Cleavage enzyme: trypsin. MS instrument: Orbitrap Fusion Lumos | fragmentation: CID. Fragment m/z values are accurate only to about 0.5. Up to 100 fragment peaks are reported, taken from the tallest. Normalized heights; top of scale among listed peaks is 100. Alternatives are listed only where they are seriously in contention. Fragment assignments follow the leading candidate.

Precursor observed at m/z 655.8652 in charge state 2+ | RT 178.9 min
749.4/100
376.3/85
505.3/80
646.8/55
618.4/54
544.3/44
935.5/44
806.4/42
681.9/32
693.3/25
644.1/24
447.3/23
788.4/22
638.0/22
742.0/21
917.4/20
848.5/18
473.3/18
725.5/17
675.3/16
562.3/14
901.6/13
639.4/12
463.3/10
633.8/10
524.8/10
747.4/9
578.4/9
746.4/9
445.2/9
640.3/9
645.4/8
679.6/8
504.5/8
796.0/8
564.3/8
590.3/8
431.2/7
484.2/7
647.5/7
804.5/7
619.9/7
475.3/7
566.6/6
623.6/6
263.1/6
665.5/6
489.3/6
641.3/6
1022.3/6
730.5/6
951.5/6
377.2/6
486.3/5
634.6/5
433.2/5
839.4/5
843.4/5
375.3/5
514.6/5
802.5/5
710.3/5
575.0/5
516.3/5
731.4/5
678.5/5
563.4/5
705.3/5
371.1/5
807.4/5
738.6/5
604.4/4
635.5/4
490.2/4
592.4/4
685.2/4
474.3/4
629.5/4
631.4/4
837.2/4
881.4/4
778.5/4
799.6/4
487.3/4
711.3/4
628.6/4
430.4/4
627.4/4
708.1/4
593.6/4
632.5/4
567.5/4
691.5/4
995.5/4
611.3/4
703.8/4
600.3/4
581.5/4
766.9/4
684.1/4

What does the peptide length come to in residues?
Length: 9 residues.

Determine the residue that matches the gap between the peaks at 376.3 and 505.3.
The spacing comes out at 129.0. That corresponds to glutamate (E), residue mass 129.0.

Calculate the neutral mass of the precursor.
A neutral mass of 1309.716 Da follows from (m/z − 1.00728) × 2.

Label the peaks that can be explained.
  376.3 y1 +K[+229.1629]
  505.3 y2 +E
  618.4 y3 +L
  749.4 y4 +M
  848.5 y5 +V
  524.8 y7^2+ +LS
  263.1 b2 +DF
  463.3 b4 +LS
  562.3 b5 +V
  693.3 b6 +M
  806.4 b7 +L
  445.2 b4-H2O
  544.3 b5-H2O
  675.3 b6-H2O
  788.4 b7-H2O
  917.4 b8-H2O
  935.5 y6 or b8
  646.8 prec-H2O^2+
  377.2 y1 M+1
  563.4 b5 M+1
  807.4 b7 M+1

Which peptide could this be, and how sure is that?
DFLSVMLEK[+229.1629] (prob. 0.99)

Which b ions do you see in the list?
b2, b4, b5, b6 and b7.

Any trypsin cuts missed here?
None.